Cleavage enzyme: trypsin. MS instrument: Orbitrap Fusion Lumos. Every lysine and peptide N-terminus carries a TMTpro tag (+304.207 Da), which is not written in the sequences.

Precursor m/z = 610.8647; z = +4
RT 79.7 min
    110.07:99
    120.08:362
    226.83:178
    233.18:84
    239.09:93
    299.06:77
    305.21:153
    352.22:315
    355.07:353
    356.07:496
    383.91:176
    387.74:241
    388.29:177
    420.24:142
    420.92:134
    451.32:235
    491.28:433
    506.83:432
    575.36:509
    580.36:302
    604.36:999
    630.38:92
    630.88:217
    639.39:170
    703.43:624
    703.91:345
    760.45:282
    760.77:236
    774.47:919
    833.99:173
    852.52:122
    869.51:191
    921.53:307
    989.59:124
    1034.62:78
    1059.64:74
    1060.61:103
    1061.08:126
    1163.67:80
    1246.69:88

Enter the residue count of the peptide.
The peptide is 13 residues long.

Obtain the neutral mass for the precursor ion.
Subtract 1.00728 from the m/z and multiply the result by 4: 2439.430 Da.

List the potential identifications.
DALVAFLEQHKEK
ID confidence: 99%
Runners-up: nothing close

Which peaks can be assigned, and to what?
y_1 451.32, y_2 580.36, y_3++ 506.83, y_4++ 575.36, y_4+++ 383.91, y_5++ 639.39, y_6++ 703.91, y_7++ 760.45, y_8++ 833.99, y_9++ 869.51, b_1 420.24, b_2 491.28, b_3 604.36, b_4 703.43, b_5 774.47, b_6 921.53, b_7 1034.62, b_8 1163.67, y_5-H2O++ 630.38, y_5-NH3++ 630.88, Imm-H 110.07, Imm-F 120.08, whole tag 305.21

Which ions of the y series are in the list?
y1, y2, y3, y4, y5, y6, y7, y8 and y9.

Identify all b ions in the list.
b1, b2, b3, b4, b5, b6, b7 and b8.